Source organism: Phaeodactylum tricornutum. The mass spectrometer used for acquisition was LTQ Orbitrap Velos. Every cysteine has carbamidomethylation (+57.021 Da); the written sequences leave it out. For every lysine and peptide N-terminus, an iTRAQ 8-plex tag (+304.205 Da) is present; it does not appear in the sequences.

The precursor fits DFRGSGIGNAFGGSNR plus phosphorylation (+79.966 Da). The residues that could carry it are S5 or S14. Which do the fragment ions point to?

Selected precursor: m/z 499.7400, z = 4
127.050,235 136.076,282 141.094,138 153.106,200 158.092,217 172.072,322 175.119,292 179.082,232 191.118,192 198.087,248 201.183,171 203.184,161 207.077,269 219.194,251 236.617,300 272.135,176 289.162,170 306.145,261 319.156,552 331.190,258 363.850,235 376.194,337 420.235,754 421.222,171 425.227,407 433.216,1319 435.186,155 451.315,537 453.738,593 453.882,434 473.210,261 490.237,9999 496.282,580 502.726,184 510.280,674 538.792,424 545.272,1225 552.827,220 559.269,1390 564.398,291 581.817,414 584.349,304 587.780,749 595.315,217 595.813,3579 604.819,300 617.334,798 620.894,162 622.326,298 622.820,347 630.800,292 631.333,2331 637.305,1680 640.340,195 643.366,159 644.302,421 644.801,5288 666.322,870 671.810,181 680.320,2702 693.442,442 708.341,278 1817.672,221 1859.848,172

The modification sits at S5, so the peptide is DFRGS[+79.9663]GIGNAFGGSNR. Evidence: y5 at 490.237, b9^2+ at 644.801 and b10^2+ at 680.320. Fits S5. Does not fit S14.

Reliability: very strong, 99%
Peak identities:
| m/z | ion |
|---|---|
| 175.119 | y1 |
| 289.162 | y2 |
| 376.194 | y3 |
| 433.216 | y4 |
| 490.237 | y5 |
| 637.305 | y6 |
| 319.156 | y6^2+ |
| 708.341 | y7 |
| 420.235 | b1 |
| 502.726 | b6^2+ |
| 559.269 | b7^2+ |
| 587.780 | b8^2+ |
| 644.801 | b9^2+ |
| 680.320 | b10^2+ |
| 158.092 | y1-NH3 |
| 272.135 | y2-NH3 |
| 473.210 | y5-NH3 |
| 236.617 | y5-H2O^2+ |
| 425.227 | b5-H3PO4^2+ |
| 453.738 | b6-H3PO4^2+ |
| 510.280 | b7-H3PO4^2+ |
| 538.792 | b8-H3PO4^2+ |
| 595.813 | b9-H3PO4^2+ |
| 631.333 | b10-H3PO4^2+ |
| 671.810 | b10-NH3^2+ |
| 172.072 | int(GN) |